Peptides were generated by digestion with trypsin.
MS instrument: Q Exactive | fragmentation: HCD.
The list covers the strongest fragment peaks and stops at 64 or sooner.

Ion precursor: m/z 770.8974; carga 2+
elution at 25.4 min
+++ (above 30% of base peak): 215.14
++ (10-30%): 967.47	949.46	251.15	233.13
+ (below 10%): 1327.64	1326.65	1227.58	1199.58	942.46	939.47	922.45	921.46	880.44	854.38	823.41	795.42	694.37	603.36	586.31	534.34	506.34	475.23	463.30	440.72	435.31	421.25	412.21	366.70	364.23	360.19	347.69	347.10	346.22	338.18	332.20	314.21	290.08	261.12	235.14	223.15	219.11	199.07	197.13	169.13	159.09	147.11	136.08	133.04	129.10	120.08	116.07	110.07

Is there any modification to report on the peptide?
Yes, modified as follows: carbamidomethylation on C6.

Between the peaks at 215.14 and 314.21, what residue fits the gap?
Delta = 99.07; match: valine (V) (residue mass 99.07).

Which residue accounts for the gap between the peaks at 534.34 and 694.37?
Difference 160.03, in line with cysteine (C) with carbamidomethylation (residue mass 160.03).

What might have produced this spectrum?
HIIVAC[+57.0215]EGSPYVPV
Probability: 0.99
Next best: none

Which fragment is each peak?
215.14 y2
233.13 int(PY-CO)
251.15 b2
967.47 b9
949.46 b9-H2O
261.12 int(PY)
223.15 a2
364.23 b3
463.30 b4
534.34 b5
110.07 Imm-H
346.22 b3-H2O
694.37 b6
823.41 b7
1227.58 b11
880.44 b8
360.19 int(PYV)
136.08 Imm-Y
197.13 y2-H2O
314.21 y3
1326.65 b12
133.04 Imm-C(cam)
939.47 a9
475.23 b9-H2O 2+
412.21 b7 2+
435.31 a4
347.10 int(C[+57.0215]EG)
290.08 int(C[+57.0215]E)
795.42 a7
506.34 a5
440.72 b8 2+